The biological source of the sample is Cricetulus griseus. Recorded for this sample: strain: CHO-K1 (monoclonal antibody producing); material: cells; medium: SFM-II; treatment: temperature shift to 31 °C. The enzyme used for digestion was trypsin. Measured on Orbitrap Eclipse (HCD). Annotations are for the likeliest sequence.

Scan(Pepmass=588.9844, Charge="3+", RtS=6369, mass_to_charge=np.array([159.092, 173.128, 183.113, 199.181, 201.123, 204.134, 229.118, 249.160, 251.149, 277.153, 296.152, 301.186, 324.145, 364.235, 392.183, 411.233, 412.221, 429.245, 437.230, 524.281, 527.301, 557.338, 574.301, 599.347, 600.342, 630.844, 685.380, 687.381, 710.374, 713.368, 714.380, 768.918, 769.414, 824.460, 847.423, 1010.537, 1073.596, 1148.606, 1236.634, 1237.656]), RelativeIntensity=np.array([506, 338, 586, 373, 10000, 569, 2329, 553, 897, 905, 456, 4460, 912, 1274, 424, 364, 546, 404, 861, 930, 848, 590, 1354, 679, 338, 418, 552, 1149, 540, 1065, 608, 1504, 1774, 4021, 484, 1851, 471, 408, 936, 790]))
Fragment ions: y2 = 204.134, y3 = 301.186, y4 = 429.245, y6 = 599.347, y8 = 824.460, y9 = 1010.537, y10²⁺ = 574.301, y11²⁺ = 630.844, y12²⁺ = 687.381, y13²⁺ = 768.918, b2 = 229.118, b3 = 392.183, y4-H2O = 411.233, y4-NH3 = 412.221, y7-NH3 = 710.374, b5-H2O = 600.342, a2 = 201.123, internal LY-CO = 249.160, internal IH = 251.149, internal LY = 277.153, internal HW-CO = 296.152, internal HW = 324.145, internal LIH = 364.235, internal IHW = 437.230, internal PQGLQ = 524.281, Imm-W = 159.092, y13²⁺+i = 769.414
First choice: DLYLIHWPQGLQPGK - very strong
Elemental formula: C84H125N21O21
Precursor error: -2.6 ppm
Matched intensity: 83%
Protein: Aldose reductase-related protein 2 (AKR1B8, O08782)
Residues: 106-120
Organism: Cricetulus griseus
Precursor neutral mass: 1763.931 Da
Specificity: one end was not made by the enzyme